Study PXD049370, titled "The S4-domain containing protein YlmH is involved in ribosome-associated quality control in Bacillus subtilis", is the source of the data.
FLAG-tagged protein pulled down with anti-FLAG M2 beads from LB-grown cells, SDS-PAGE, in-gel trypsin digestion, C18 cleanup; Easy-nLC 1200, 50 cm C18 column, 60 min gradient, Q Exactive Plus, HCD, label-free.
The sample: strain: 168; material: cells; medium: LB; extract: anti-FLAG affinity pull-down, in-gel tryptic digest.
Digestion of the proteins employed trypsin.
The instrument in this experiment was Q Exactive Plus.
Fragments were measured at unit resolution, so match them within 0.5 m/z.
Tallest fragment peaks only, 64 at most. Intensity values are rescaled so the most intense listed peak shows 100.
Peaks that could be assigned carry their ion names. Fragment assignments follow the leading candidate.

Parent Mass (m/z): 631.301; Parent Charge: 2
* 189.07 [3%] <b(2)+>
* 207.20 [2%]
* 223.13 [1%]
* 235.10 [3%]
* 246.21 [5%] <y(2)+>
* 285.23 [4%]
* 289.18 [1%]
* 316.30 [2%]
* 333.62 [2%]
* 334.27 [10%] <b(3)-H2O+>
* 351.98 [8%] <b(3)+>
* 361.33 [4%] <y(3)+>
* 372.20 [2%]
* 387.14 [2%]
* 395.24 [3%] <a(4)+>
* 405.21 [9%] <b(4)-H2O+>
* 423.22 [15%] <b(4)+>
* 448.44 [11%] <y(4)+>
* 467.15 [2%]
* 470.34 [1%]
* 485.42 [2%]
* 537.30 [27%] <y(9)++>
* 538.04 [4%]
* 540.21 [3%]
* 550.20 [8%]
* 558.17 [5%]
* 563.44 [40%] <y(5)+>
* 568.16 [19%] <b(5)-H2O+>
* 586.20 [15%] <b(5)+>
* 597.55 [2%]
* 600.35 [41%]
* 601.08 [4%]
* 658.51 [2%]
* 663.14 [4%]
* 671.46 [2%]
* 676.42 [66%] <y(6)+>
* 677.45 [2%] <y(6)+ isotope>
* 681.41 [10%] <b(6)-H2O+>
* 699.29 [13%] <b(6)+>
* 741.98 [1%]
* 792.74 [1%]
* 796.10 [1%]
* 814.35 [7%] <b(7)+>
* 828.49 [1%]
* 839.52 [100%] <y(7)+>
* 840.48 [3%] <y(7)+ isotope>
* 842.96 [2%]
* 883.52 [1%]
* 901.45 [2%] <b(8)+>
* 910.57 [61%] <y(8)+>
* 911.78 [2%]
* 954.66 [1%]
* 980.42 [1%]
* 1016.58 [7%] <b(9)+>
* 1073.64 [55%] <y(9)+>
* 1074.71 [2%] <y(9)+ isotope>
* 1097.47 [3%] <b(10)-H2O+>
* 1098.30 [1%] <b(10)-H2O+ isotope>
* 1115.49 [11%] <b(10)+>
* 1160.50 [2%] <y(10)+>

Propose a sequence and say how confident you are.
{"TSYAYIDSDVK": 0.99}

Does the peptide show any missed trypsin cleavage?
No missed sites.

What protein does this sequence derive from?
IrrE N-terminal-like domain-containing protein (Q84BM7), residues 45 to 55.